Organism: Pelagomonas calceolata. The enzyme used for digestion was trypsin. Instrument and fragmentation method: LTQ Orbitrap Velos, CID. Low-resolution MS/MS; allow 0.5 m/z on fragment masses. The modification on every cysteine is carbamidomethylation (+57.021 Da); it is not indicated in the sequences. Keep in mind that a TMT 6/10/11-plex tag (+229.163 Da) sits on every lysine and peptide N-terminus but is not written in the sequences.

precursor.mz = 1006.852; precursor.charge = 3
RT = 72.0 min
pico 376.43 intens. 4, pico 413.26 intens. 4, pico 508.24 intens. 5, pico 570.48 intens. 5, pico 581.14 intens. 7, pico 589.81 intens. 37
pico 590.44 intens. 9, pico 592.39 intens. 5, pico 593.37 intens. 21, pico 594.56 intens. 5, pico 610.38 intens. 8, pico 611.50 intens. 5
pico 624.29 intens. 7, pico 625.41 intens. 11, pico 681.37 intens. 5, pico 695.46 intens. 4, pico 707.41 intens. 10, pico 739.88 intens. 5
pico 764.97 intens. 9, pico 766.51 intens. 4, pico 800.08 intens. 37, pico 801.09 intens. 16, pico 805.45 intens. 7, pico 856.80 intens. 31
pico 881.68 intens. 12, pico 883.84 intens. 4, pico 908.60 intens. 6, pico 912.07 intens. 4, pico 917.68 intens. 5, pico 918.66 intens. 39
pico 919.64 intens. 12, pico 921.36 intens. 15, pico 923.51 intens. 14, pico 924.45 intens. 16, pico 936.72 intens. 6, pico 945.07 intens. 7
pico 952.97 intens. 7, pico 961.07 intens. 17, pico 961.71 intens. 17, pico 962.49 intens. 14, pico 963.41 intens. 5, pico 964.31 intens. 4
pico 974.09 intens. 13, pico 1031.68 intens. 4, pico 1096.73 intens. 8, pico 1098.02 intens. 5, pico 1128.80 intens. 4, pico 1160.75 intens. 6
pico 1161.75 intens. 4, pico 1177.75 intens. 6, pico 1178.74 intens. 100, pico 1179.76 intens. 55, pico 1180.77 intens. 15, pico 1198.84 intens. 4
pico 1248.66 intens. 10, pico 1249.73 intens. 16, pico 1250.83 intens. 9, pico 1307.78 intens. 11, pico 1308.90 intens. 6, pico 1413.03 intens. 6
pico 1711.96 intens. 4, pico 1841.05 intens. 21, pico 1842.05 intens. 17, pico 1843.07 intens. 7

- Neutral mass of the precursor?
  A neutral mass of 3017.534 Da follows from (m/z − 1.00728) × 3.

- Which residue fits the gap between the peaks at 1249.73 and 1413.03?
  Measured gap 163.30 versus residue mass 163.06: a match to tyrosine (Y).

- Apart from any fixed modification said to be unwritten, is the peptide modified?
  Yes. To be listed: oxidation on M22.

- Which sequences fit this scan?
  YSLPDLPYAYDALEPSIDAATM[Oxidation]K
ID confidence: 0.99

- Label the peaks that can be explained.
  y1 at 376.43; y9²⁺ or b8²⁺ at 589.81; b3 at 593.37; b3 M+1 at 594.56; b9²⁺ at 625.41; y4 at 695.46; y5 at 766.51; b12²⁺ at 800.08; b5 at 805.45; b13²⁺ at 856.80; y6 at 881.68; b6 at 918.66; b6 M+1 at 919.64; y15²⁺ or b14²⁺ at 921.36; y9 or b8 at 1178.74; b21²⁺ at 1248.66; b9 at 1249.73; b9 M+1 at 1250.83; y10 at 1307.78; y10 M+1 at 1308.90; b10 at 1413.03; b13 at 1711.96; y15 or b14 at 1841.05